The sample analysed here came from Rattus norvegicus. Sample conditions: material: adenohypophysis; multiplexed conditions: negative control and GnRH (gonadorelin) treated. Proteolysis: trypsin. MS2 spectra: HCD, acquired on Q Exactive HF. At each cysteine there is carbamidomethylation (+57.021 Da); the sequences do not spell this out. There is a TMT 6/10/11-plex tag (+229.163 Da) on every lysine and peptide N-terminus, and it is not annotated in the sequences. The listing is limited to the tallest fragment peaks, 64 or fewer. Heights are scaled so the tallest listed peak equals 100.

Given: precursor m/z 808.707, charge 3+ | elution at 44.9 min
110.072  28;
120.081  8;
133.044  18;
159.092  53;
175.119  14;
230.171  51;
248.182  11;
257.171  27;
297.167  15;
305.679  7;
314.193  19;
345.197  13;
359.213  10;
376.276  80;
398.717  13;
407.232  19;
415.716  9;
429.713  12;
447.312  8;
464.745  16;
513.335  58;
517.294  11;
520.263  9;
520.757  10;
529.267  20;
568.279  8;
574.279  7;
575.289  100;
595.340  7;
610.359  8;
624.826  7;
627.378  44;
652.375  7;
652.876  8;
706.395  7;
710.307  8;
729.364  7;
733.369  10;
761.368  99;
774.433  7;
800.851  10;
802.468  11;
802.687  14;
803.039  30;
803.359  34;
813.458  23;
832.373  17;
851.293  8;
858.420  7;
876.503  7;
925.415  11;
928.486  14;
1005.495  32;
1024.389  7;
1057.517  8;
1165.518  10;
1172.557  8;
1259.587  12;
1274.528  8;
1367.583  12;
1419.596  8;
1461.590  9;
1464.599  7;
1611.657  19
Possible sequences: {"ETDWPFCSDEDWNHK": 0.99}
Matched intensity: 73%; Cleavages seen: 13 of 14; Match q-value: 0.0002; Source protein: Fibrinogen alpha chain (Fga, P06399); Measured neutral mass: 2423.099 Da; Residues the ladder does not order: T2-D3
Annotated peaks: 376.276 (y1), 513.335 (y2), 257.171 (y2 2+), 627.378 (y3), 314.193 (y3 2+), 813.458 (y4), 407.232 (y4 2+), 928.486 (y5), 464.745 (y5 2+), 529.267 (y6 2+), 1172.557 (y7), 1259.587 (y8), 710.307 (y9 2+), 832.373 (y11 2+), 925.415 (y12 2+), 359.213 (b1), 575.289 (b3), 761.368 (b4), 858.420 (b5), 1005.495 (b6), 1165.518 (b7), 1367.583 (b9), 1611.657 (b11), 305.679 (y3-NH3 2+), 398.717 (y4-NH3 2+), 520.263 (y6-H2O 2+), 520.757 (y6-NH3 2+), 733.369 (a4), 110.072 (H immonium), 120.081 (F immonium), 133.044 (C(cam) immonium), 159.092 (W immonium), 230.171 (tag ion)